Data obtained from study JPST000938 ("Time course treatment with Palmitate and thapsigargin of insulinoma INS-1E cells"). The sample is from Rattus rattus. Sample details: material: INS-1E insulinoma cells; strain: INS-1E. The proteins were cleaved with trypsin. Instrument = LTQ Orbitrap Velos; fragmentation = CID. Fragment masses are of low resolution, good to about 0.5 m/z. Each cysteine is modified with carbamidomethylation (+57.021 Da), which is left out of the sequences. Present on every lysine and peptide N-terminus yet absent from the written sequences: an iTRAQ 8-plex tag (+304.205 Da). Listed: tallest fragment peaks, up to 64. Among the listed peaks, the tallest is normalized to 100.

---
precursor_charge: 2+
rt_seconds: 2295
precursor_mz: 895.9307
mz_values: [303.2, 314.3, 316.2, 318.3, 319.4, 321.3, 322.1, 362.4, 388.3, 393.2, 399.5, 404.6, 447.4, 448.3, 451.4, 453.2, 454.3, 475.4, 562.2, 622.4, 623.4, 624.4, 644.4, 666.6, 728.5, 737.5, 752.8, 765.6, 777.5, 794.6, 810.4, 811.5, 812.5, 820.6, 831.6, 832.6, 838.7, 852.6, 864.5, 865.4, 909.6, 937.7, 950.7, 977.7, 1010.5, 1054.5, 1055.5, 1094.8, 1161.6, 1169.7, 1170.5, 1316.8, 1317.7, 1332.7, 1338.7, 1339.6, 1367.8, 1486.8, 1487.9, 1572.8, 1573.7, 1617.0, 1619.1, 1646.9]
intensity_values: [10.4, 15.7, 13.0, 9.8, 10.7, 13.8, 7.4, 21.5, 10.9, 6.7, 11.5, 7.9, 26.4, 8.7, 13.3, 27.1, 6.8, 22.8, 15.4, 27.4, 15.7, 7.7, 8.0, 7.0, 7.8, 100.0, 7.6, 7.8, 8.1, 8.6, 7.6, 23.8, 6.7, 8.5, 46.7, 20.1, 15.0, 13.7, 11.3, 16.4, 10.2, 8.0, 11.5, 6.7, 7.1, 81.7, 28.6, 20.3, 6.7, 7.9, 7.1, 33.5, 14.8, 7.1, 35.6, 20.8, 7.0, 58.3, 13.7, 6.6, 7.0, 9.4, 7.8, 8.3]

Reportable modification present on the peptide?
None to report.

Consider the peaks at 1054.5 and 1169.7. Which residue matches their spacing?
Delta = 115.2; match: aspartate (D) (residue mass 115.0).

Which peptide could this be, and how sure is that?
1. GLFDTAGQEDYDR (confident, 99%)

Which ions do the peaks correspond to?
362.4 b1, 447.4 a2, 453.2 y3, 454.3 y3 isotope, 475.4 b2, 622.4 b3, 737.5 b4, 810.4 a5, 820.6 b5-18, 838.7 b5, 865.4 y7-17, 909.6 b6, 1054.5 y9, 1055.5 y9 isotope, 1094.8 b8, 1169.7 y10, 1316.8 y11, 1317.7 y11 isotope, 1338.7 b10, 1339.6 b10 isotope, 1617.0 b12

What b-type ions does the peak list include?
b1, b2, b3, b4, b5, b6, b8, b10 and b12.

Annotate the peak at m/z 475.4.
m/z 475.4 corresponds to b2, i.e. the first 2 residues (GL), charge 1+.